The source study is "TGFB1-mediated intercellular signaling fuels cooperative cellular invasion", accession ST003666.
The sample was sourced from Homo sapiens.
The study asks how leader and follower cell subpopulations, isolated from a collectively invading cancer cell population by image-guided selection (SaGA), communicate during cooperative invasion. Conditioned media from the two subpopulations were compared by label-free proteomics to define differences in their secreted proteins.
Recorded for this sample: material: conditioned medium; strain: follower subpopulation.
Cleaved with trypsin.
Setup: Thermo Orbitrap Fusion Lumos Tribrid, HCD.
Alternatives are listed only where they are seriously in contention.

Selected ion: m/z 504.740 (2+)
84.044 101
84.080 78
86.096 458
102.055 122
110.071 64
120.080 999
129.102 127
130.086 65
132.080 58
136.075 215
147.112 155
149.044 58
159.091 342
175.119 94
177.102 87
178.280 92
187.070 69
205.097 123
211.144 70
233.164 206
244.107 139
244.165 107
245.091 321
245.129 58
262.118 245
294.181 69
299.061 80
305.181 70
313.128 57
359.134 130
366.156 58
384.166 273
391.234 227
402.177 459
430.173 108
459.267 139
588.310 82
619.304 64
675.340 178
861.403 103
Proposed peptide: FGESEANVR
Probability correct: 95%
PTMs: none; Species: Homo sapiens; Observed mass: 1007.465 Da; Residues whose order the peaks leave open: A6-V8
Ion assignments:
175.119,y1
459.267,y4
588.310,y5
675.340,y6
861.403,y8
205.097,b2
177.102,a2
84.044,imm(E-H2O)
102.055,imm(E)
120.080,imm(F)